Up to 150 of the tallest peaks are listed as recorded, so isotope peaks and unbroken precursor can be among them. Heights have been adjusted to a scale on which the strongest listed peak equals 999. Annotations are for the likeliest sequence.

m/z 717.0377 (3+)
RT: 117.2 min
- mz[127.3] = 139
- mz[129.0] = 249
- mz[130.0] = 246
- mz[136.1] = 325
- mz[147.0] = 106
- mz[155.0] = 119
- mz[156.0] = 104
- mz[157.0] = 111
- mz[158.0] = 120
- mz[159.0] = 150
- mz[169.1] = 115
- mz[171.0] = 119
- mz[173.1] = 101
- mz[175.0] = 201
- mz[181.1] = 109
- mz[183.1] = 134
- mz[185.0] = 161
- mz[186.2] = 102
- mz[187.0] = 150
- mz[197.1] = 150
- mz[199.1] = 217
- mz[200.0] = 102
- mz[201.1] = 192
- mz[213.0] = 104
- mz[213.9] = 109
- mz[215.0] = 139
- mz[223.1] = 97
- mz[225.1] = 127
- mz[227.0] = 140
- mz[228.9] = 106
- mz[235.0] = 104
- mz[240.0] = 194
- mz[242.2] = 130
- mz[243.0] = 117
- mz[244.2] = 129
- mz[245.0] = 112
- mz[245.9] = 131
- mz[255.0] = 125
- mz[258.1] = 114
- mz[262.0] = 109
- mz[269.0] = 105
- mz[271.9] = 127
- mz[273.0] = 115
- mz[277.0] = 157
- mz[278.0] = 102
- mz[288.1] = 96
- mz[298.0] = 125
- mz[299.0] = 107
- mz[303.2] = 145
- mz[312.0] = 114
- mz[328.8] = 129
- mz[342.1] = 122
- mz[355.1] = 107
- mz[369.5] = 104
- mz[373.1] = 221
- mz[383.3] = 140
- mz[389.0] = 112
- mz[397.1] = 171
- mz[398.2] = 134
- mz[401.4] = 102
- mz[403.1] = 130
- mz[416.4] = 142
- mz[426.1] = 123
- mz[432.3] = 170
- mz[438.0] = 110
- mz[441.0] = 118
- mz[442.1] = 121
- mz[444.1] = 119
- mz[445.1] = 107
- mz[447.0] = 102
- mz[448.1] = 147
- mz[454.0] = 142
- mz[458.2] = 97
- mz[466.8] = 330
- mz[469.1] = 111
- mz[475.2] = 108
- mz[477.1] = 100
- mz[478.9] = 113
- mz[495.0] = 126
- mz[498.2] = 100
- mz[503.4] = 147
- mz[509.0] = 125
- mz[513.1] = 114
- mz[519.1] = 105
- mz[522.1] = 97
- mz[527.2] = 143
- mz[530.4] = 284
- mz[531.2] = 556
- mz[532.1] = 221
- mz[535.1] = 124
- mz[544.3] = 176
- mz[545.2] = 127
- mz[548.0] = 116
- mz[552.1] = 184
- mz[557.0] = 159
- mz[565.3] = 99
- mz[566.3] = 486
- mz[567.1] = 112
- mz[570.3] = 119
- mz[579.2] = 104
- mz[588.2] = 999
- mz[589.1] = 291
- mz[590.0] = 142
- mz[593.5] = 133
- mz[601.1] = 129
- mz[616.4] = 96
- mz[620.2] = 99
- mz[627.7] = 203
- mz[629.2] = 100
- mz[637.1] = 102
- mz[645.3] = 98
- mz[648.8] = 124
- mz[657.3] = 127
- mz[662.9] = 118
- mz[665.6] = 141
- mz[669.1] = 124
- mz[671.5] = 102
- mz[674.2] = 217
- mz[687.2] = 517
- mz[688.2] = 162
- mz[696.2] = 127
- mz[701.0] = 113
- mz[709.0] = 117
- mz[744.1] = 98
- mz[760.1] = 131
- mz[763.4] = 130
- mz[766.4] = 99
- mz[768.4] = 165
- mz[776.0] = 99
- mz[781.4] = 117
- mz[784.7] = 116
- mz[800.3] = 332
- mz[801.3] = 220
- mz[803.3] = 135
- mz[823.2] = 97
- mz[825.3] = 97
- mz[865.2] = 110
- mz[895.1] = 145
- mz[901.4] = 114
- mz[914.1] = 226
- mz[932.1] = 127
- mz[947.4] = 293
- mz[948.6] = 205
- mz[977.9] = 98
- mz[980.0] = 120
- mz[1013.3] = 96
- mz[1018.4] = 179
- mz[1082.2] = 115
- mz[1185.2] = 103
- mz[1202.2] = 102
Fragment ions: 175.0 [y1 +R]; 373.1 [y3 +TP]; 444.1 [y4 +A]; 531.2 [y5 +S]; 588.2 [y6 +G]; 687.2 [y7 +V]; 800.3 [y8 +L]; 947.4 [y9 +F]; 1018.4 [y10 +A]; 527.2 [b4]; 674.2 [b5 +M(+15.99)]; 803.3 [b6 +E]; 466.8 [b7++ +E]; 566.3 [b9++ +QA]; 781.4 [b13++]; 157.0 [y1-H2O]; 355.1 [y3-H2O]; 426.1 [y4-H2O]; 513.1 [y5-H2O]; 532.1 [y5 13C]; 589.1 [y6 13C]; 688.2 [y7 13C]; 801.3 [y8 13C]; 948.6 [y9 13C]
Peptide: (+43.01)-KLLEM(+15.99)EEQAAFLVGSATPR
Confidence: 40%
Other contenders: K(+43.01)LLEM(+15.99)EEQAAFLVGSATPR (35%)

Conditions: Sample species: Homo sapiens. Adipose tissue lysate (80 µg) separated on 10% SDS-PAGE, lane cut into eight slices, in-gel trypsin digestion, C18 ZipTip desalting; label-free LC-MS/MS on Orbitrap Fusion Lumos. The sample: run type: fraction series; material: subcutaneous adipose tissue; fraction: gel slice 1. For digestion, trypsin was used. Data were collected on Orbitrap Fusion Lumos. The fragment scans are low resolution (about ±0.5 m/z).